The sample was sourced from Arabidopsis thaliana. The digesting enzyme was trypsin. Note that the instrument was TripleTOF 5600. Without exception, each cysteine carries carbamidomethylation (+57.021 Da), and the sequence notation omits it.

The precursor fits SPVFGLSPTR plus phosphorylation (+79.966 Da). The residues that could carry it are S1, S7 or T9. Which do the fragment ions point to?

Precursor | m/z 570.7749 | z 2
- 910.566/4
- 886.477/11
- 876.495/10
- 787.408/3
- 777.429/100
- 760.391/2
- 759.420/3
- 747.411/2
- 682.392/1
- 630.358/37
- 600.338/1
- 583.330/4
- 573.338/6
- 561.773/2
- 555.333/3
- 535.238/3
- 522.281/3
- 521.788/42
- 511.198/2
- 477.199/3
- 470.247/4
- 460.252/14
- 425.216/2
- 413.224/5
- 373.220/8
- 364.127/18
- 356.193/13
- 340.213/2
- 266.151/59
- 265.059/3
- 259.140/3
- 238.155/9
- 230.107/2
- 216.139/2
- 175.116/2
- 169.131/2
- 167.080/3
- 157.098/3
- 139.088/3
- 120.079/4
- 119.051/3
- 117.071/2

Modification site S1, peptide S[Phospho]PVFGLSPTR. Modification at S1 explains b3 at 364.127, y6 at 630.358 and y7 at 777.429; modification at S7 does not. For b3 at 364.127, y6 at 630.358 and y7 at 777.429, S1 gives a match and placement on T9 gives none.

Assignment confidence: almost certain
Identified fragments: immonium F 120.079, b2-H3PO4 167.080, y2-NH3 259.140, b2 265.059, b3-H3PO4 266.151, y3-NH3 356.193, b3 364.127, y3 373.220, y4 460.252, b4 511.198, precursor-H3PO4^2 521.788, precursor-H2O^2 561.773, y5 573.338, b6-H3PO4 583.330, y6 630.358, y7-H2O 759.420, y7 777.429, y8 876.495